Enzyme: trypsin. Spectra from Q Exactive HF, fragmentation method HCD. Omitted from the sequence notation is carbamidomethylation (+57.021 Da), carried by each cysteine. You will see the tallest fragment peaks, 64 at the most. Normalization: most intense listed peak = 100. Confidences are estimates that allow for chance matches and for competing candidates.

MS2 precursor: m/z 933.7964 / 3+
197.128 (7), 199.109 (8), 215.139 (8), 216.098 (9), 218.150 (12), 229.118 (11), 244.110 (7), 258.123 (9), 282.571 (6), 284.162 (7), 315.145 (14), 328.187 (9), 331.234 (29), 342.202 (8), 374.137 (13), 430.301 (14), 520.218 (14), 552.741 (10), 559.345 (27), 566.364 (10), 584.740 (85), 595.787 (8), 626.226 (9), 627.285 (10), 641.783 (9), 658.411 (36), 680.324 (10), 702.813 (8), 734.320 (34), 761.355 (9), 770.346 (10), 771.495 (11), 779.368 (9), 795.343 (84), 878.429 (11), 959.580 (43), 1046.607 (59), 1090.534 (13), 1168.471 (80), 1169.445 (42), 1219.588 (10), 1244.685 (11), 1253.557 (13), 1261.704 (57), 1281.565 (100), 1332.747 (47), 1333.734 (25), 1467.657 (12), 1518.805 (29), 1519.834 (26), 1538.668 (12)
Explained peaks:
mz,ion
218.150,y2
315.145,b3
328.187,VEV internal
331.234,y3
342.202,LVE internal
430.301,y4
559.345,y5
658.411,y6
771.495,y7
795.343,b7
959.580,y9
1046.607,y10
1244.685,y12-NH3
1261.704,y12
1538.668,b13
Proposed peptide: AGWVEHDPMEIWSSQSSTLVEVLAK
Confidence: firm
PTMs: none | Molecular formula: C125H191N31O40S | Calculated mass: 2798.3585 Da | Explained intensity: 37% | Neutral mass: 2798.367 Da | Order not fixed by the main ion series: A1-W3, V4-D7, P8-S13, S14-Q15, S17-T18, A24-K25